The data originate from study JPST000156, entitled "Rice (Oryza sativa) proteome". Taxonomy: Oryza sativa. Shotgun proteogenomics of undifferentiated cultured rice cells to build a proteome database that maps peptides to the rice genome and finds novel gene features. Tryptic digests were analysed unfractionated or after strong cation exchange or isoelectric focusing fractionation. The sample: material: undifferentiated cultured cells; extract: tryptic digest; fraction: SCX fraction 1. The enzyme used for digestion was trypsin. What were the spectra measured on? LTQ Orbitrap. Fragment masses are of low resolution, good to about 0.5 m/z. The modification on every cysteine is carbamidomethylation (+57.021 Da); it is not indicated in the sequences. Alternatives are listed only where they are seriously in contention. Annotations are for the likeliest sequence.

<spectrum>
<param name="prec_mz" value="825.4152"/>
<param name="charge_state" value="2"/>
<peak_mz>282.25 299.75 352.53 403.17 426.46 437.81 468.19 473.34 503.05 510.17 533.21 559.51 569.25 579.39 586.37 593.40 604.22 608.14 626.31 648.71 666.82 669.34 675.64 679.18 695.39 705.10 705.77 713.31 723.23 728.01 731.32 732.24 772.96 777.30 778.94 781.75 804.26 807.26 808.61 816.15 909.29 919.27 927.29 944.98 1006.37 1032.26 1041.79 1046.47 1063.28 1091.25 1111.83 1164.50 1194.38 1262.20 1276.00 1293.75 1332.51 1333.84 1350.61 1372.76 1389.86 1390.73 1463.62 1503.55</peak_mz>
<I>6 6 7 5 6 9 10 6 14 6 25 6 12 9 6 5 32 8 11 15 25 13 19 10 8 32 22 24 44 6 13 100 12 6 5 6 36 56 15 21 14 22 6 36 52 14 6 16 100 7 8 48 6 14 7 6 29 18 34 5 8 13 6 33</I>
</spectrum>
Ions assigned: y4 at 503.05; y5 +T at 604.22; y6 +T at 705.10; y7 +V at 804.26; y8 +D at 919.27; y9 +S at 1006.37; y10 +G at 1063.28; y11 +T at 1164.50; y13 +GE at 1350.61; y13++ at 675.64; y14 +I at 1463.62; y14++ at 732.24; y15++ +V at 781.75; b8 at 731.32; b11 +DVT at 1046.47; b13 +TD at 1262.20; b14 +Q at 1390.73; b15 +L at 1503.55; y5-H2O at 586.37; y13-H2O at 1332.51; y13-H2O++ at 666.82; y15-H2O++ at 772.96; b3-H2O at 282.25; b5-H2O at 468.19; b6-H2O at 569.25; b7-H2O at 626.31; b8-H2O at 713.31; b10-H2O at 927.29; parent-H2O++ at 816.15
Leading candidate: SVIGETGSDVTTDQLK
Chance of being right: 0.99
Alternatives: none
Modifications: none | Calculated monoisotopic mass: 1648.8156 Da | Error: +0.2 ppm | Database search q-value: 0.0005 | Observed mass: 1648.816 Da